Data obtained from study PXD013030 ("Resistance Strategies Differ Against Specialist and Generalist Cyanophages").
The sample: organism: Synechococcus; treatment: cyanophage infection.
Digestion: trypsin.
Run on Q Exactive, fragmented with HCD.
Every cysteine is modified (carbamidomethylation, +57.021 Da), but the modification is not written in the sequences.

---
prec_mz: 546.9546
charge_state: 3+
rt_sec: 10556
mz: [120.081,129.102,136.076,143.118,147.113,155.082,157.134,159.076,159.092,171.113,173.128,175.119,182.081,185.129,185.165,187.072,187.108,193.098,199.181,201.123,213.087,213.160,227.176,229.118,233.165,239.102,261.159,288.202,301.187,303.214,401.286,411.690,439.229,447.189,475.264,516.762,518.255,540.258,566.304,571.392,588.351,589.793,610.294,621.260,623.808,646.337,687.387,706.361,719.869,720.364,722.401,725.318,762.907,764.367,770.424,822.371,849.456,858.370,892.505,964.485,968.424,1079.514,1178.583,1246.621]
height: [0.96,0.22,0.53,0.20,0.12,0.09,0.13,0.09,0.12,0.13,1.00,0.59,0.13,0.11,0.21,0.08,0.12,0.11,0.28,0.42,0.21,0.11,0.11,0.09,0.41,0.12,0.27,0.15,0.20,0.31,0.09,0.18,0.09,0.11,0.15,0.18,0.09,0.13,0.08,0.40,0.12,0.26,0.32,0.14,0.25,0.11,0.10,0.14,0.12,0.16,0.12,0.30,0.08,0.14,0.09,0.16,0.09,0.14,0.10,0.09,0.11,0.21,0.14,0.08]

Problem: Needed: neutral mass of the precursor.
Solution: 1637.842 Da = 3 × (m/z − 1.00728).

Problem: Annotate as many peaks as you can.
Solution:
| m/z | ion |
|---|---|
| 175.119 | y1 +R |
| 303.214 | y2 +K |
| 475.264 | y4 +GN(+0.98) |
| 588.351 | y5 +I |
| 849.456 | y7 +NF |
| 964.485 | y8 +D |
| 1079.514 | y9 +D |
| 540.258 | y9²⁺ |
| 1178.583 | y10 +V |
| 589.793 | y10²⁺ |
| 646.337 | y11²⁺ +L |
| 719.869 | y12²⁺ +F |
| 201.123 | b2 +SI |
| 173.128 | a2 |
| 120.081 | imm(F) |

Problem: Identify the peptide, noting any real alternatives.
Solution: SIFLVDDNFIGN(+0.98)KR (98%)

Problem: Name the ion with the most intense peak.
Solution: The peak at m/z 173.128 comes from a2, that is, the first 2 residues (SI), charge 1+, minus CO.

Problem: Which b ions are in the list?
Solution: b2.

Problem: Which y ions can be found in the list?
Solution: y1, y2, y4, y5, y7, y8, y9, y10, y11 and y12.